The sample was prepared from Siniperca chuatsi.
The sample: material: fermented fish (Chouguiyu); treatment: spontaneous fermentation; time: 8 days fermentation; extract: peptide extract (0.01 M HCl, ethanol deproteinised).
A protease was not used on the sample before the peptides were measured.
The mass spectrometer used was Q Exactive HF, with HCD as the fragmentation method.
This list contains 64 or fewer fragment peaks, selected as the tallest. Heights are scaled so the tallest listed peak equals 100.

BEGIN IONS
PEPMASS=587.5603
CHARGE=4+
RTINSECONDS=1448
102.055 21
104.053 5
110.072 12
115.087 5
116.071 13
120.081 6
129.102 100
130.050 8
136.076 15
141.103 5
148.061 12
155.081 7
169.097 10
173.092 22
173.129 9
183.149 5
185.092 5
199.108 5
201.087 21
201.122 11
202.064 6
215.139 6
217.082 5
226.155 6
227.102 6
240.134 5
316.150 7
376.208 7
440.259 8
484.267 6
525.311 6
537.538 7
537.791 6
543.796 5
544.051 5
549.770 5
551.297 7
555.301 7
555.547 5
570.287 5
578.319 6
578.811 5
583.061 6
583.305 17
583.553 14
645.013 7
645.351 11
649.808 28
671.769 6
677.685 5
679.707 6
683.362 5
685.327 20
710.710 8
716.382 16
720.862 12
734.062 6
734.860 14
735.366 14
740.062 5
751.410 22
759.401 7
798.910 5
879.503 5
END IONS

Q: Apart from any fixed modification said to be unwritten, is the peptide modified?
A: No, none to report.

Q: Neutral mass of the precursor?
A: The value is 2346.212 Da, the product of (m/z − 1.00728) and 4.

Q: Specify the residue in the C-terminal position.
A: Glutamate (E)

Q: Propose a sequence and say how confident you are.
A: AEVDAEQRRGADAVKGVRKYE [0.99]

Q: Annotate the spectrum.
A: 148.061 y1, 199.108 y4+++, 751.410 y6, 376.208 y6++, 879.503 y7, 440.259 y7++, 525.311 y9++, 578.319 y15+++, 645.013 y17+++, 683.362 y18+++, 716.382 y19+++, 537.538 y19++++, 759.401 y20+++, 201.087 b2, 649.808 b12++, 685.327 b13++, 734.860 b14++, 798.910 b15++, 679.707 b19+++, 734.062 b20+++, 130.050 y1-H2O, 173.092 a2, 583.061 prec-H2O++++, 583.305 prec-NH3++++, 102.055 E immonium, 136.076 Y immonium, 537.791 y19++++ M+1, 583.553 prec-NH3++++ M+1, 645.351 y17+++ M+1, 735.366 b14++ M+1